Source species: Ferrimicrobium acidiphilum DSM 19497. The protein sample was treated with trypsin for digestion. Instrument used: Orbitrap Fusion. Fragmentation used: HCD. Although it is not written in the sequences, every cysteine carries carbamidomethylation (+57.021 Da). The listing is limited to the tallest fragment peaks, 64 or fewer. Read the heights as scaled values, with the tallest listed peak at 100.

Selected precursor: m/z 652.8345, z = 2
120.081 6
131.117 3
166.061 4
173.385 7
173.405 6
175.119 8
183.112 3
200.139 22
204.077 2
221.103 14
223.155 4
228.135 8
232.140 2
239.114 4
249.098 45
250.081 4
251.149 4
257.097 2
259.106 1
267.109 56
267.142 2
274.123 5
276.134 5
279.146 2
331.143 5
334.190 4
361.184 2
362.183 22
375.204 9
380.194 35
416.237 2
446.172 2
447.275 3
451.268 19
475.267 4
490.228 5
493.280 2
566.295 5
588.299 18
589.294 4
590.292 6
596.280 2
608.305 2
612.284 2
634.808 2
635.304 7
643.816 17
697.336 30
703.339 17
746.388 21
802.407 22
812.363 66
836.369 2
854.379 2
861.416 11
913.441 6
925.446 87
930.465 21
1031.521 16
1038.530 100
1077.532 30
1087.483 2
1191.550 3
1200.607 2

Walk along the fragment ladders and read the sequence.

A precursor at m/z 652.8345 with charge 2+ means a neutral mass of 1303.654 Da.

y series, read from the C-terminus, beginning at water plus a proton (19.018):
y1 175.119: +156.101 = R
y2 232.140: +57.021 = G
y3 361.184: +129.044 = E
y4 490.228: +129.044 = E
y5 589.294: +99.066 = V
y6 703.339: +114.045 = N
y7 802.407: +99.068 = V
y8 930.465: +128.058 = Q
y9 1077.532: +147.067 = F
What remains between the final y ion and the whole peptide (MH+)? 227.13 = possibly A + R, or L/I + N, or Q + V (order not shown)

b series (read from the N-terminus; start 1.007, a proton):
b2 228.135: +227.128 = possibly A + R, or L/I + N, or Q + V (order not shown)
b3 375.204: +147.069 = F

Result: [227.128 Da]FQVNVEEGR, incomplete where a mass is shown.

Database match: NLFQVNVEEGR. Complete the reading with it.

227.128 Da is NL, whose residues add up to 227.127.
Its calculated mass is 1303.652 Da, and the precursor gives 1303.654.

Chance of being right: 99%
Ion assignments:
- 120.081: F immonium
- 175.119: y1
- 200.139: a2
- 228.135: b2
- 232.140: y2
- 361.184: y3
- 375.204: b3
- 490.228: y4
- 589.294: y5
- 703.339: y6
- 802.407: y7
- 913.441: y8-17
- 930.465: y8
- 1077.532: y9
Probably mixed in: EHLIDMDYLR (2+), giving b2 267.109, b3 380.194, y3 451.268, b4 493.280, y4 566.295, b5 608.305, y5 697.336, y6 812.363, y7 925.446, y8 1038.530